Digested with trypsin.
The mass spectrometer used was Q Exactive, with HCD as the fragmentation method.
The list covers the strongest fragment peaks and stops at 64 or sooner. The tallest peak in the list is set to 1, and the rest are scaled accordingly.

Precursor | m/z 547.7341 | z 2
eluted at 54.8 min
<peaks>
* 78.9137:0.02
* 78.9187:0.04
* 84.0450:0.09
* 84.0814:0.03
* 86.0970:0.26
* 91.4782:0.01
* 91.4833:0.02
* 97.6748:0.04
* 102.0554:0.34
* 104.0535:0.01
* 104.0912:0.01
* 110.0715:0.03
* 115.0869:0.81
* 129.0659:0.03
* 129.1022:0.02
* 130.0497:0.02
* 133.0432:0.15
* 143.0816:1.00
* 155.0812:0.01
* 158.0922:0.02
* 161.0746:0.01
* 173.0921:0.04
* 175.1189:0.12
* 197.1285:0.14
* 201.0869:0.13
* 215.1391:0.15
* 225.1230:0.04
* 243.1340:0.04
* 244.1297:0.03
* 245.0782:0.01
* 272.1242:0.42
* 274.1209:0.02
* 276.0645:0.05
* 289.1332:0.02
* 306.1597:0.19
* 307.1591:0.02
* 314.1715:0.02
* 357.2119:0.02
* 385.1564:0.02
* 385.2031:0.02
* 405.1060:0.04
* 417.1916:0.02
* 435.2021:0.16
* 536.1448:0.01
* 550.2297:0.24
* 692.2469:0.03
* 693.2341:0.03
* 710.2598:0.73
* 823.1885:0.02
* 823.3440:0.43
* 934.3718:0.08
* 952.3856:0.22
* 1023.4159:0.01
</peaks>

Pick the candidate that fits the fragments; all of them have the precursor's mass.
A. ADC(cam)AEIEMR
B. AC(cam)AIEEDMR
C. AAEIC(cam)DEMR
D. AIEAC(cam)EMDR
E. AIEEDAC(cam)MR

The answer is C. Matched b and y ions: 4 for A, 4 for B, 10 for C, 6 for D and 4 for E.

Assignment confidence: secure
Interpreted peaks: 84.0450: imm E-H2O; 86.0970: imm L/I; 102.0554: imm E; 104.0535: imm M; 115.0869: a2; 133.0432: imm C(cam); 143.0816: b2; 158.0922: y1-NH3; 173.0921: internal AE-CO; 175.1189: y1; 201.0869: internal AE; 215.1391: internal EI-CO; 225.1230: internal EI-H2O; 243.1340: internal EI; 244.1297: a3; 245.0782: internal DE; 272.1242: b3; 274.1209: internal IC(cam); 276.0645: internal C(cam)D; 289.1332: y2-NH3; 306.1597: y2; 314.1715: internal AEI; 405.1060: internal C(cam)DE; 417.1916: y3-H2O; 435.2021: y3; 536.1448: internal C(cam)DEM; 550.2297: y4; 692.2469: y5-H2O; 693.2341: y5-NH3; 710.2598: y5; 823.3440: y6; 934.3718: y7-H2O; 952.3856: y7; 1023.4159: y8